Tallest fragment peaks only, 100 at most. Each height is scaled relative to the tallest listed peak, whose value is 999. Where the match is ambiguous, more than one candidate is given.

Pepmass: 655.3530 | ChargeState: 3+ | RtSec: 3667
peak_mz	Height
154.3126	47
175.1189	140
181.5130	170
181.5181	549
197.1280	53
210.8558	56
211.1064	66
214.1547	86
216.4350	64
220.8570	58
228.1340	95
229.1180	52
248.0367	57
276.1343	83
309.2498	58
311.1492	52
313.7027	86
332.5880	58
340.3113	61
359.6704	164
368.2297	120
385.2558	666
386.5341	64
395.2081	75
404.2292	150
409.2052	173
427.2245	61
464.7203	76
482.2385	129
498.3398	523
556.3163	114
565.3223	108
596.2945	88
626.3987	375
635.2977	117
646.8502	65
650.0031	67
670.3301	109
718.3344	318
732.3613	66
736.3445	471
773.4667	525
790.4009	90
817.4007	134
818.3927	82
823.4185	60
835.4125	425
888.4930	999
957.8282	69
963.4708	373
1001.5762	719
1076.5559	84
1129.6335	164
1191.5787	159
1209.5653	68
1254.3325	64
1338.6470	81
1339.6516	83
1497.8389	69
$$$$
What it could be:
  KFQC[Carbamidomethyl]ATVQLDFQLPIR	secure
Modified residues: carbamidomethylation on C4
Bonds covered: 11 of 15
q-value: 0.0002
From protein: threonine--tRNA ligase (CHLRE_06g273300v5, A0A2K3DNH7)
Protein positions: 518-533
Species: Chlamydomonas reinhardtii
Observed mass: 1963.037 Da
Order not shown by the fragments: K1-Q3, C4-A5, P14-I15
Identified fragments: y(1) at 175.1189 | VQ internal at 228.1340 | LD internal at 229.1180 | FQ internal at 276.1343 | y(5)²⁺ at 313.7027 | b(6)-H2O²⁺ at 359.6704 | y(3)-NH3 at 368.2297 | y(3) at 385.2558 | b(3) at 404.2292 | b(7)-H2O²⁺ at 409.2052 | b(8)²⁺ at 482.2385 | y(4) at 498.3398 | y(9)-H2O²⁺ at 556.3163 | y(9)²⁺ at 565.3223 | b(10)²⁺ at 596.2945 | y(5) at 626.3987 | b(5) at 635.2977 | b(6)-H2O at 718.3344 | b(6) at 736.3445 | y(6) at 773.4667 | b(13)²⁺ at 790.4009 | b(7)-H2O at 817.4007 | b(7)-NH3 at 818.3927 | b(7) at 835.4125 | y(7) at 888.4930 | b(8) at 963.4708 | y(8) at 1001.5762 | b(9) at 1076.5559 | y(9) at 1129.6335 | b(10) at 1191.5787 | b(11) at 1338.6470 | b(11) 13C at 1339.6516

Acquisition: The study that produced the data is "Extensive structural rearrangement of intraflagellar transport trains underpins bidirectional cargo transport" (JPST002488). The sample analysed here came from Chlamydomonas reinhardtii. Sample conditions: strain: CC-4422 (dhc1b-3, mt+); genotype: dhc1b-3 temperature-sensitive dynein-2 heavy chain mutant; material: cilia; treatment: 34 °C for 10 hours, in situ DSSO cross-linking; medium: Tris-acetate-phosphate (TAP); extract: DSSO cross-linked peptides, size exclusion chromatography fraction; fraction: SEC C4. Cleavage enzyme: trypsin. These spectra were measured on Orbitrap Eclipse.